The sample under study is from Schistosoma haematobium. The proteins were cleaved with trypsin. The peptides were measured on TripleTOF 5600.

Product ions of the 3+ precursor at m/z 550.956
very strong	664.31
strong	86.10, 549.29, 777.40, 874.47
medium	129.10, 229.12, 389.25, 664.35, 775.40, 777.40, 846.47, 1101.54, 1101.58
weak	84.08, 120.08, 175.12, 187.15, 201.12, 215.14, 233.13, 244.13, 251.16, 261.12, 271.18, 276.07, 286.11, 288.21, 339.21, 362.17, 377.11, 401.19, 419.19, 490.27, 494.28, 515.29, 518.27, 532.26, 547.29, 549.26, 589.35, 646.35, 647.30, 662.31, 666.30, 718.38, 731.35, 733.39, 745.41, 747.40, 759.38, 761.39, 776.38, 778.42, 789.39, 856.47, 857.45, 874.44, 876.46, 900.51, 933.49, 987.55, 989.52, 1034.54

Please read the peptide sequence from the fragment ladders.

The neutral mass calculated from the precursor m/z 550.956 and charge 3+ is 1649.846 Da.

y-ion series, C-terminus onward, starting at 19.018 (water plus a proton):
y1 175.12: +156.10 = R
y2 288.21: +113.09 = L/I
y3 389.25: +101.04 = T
y4 549.29: +160.04 = C(+57.02)
y5 664.31: +115.02 = D
y6 777.40: +113.09 = L/I
y7 876.46: +99.06 = V
y8 933.49: +57.03 = G
y9 1034.54: +101.05 = T
Gap between the last y ion and the whole peptide (MH+): 616.31 = unidentified residues

Starting from a proton (1.007), the b series reads from the N-terminus:
b2 229.12: +228.11 = tentatively D + L/I, or E + V, or M + P, order unknown
b(n) 718.38: +489.26 = unidentified residues
b(n) 775.40: +57.02 = G
b(n) 874.47: +99.07 = V
b(n) 987.55: +113.08 = L/I

Across the two ladders, b 229.12 to the complement of y 1034.54: 388.20 = unidentified residues

Reading, N- to C-terminus: {228.11}{388.20}TGVLDC(+57.02)TLR (unresolved stretches are given as masses). Any L could be I.

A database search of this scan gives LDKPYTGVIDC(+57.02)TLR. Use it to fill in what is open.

- LD: calculated 228.111, observed 228.11
- KPY: calculated 388.211, observed 388.20
Calculated mass 1649.845 Da; observed 1649.846 Da.

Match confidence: 0.99
Fragment ions: 84.08 [K-NH3 immonium]; 86.10 [L/I immonium]; 175.12 [y1]; 187.15 [int TL-CO]; 201.12 [a2]; 215.14 [int TL]; 229.12 [b2]; 233.13 [int PY-CO]; 244.13 [int DK]; 261.12 [int PY]; 271.18 [y2-NH3]; 276.07 [int DC(+57.02)]; 288.21 [y2]; 339.21 [b3-H2O]; 362.17 [int PYT]; 389.25 [y3]; 419.19 [int PYTG]; 490.27 [int KPYT]; 494.28 [b9^2]; 518.27 [int PYTGV]; 532.26 [y4-NH3]; 549.29 [y4]; 664.31 [y5]; 718.38 [b6]; 759.38 [y6-H2O]; 775.40 [b7]; 777.40 [y6]; 846.47 [a8]; 856.47 [b8-H2O]; 857.45 [b8-NH3]; 874.47 [b8]; 876.46 [y7]; 933.49 [y8]; 987.55 [b9]; 1034.54 [y9]